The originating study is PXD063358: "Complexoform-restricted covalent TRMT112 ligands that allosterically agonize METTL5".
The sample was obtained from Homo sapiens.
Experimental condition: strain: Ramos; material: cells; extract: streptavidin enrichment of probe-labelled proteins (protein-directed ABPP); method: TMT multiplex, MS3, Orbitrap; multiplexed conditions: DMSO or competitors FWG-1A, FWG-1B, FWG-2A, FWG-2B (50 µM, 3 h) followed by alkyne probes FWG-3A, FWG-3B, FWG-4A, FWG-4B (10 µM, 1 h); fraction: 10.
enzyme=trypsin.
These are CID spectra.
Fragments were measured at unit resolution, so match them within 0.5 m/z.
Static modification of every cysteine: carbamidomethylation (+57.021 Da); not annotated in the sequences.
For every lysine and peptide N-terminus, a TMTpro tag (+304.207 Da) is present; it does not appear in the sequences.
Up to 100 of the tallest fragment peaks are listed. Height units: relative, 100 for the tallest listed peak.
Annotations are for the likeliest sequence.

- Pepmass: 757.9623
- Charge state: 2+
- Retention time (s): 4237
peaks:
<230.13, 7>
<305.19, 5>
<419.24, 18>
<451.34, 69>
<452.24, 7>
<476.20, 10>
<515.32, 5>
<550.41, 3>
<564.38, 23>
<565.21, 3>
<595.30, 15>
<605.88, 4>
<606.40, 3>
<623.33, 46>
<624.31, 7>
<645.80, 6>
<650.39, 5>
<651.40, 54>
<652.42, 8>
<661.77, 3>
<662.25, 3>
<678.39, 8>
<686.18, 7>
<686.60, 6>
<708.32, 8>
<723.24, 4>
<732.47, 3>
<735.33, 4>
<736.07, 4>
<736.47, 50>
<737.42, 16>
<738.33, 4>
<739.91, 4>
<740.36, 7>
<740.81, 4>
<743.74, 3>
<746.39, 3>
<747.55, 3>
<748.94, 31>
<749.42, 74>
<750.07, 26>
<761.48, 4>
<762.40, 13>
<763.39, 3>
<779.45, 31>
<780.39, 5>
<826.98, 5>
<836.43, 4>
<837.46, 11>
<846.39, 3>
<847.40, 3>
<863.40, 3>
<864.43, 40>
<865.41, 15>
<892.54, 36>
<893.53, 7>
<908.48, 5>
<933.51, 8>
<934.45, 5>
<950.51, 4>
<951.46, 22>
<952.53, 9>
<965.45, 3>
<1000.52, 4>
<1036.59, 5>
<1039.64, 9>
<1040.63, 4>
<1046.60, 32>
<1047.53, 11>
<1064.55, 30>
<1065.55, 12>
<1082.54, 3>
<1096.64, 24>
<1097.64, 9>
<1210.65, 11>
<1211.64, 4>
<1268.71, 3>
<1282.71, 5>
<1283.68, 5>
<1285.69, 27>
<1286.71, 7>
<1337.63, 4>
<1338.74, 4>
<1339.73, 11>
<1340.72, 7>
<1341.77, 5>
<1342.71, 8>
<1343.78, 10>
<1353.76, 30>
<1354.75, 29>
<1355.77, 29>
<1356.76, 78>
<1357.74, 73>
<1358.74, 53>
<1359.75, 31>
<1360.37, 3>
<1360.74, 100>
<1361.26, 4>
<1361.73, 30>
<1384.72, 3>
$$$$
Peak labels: {"451.34": "y1", "564.38": "y2", "651.40": "y3", "779.45": "y4", "892.54": "y5", "1039.64": "y6", "1096.64": "y7", "419.24": "b1", "476.20": "b2", "623.33": "b3", "736.47": "b4", "864.43": "b5", "951.46": "b6", "1064.55": "b7", "761.48": "y4-H2O", "762.40": "y4-NH3", "606.40": "b3-NH3", "846.39": "b5-H2O", "933.51": "b6-H2O", "1046.60": "b7-H2O", "595.30": "a3", "836.43": "a5", "1036.59": "a7", "748.94": "p-H2O++", "452.24": "y1 M+1", "565.21": "y2 M+1", "624.31": "b3 M+1", "652.42": "y3 M+1", "737.42": "b4 M+1", "763.39": "y4-NH3 M+1", "780.39": "y4 M+1", "865.41": "b5 M+1", "893.53": "y5 M+1", "952.53": "b6 M+1", "1040.63": "y6 M+1", "1065.55": "b7 M+1", "1097.64": "y7 M+1"}
Best match: NGFIQSLK
How sure: near certain, 99%
Mods: only the fixed ones
Formula: C57[13C]14H117N13[15N]4O18
Cleavages seen: 7 of 7
From protein: Immunoglobulin G-binding protein A (spa, P38507)
Organism: Staphylococcus aureus
Residues the ladder does not order: none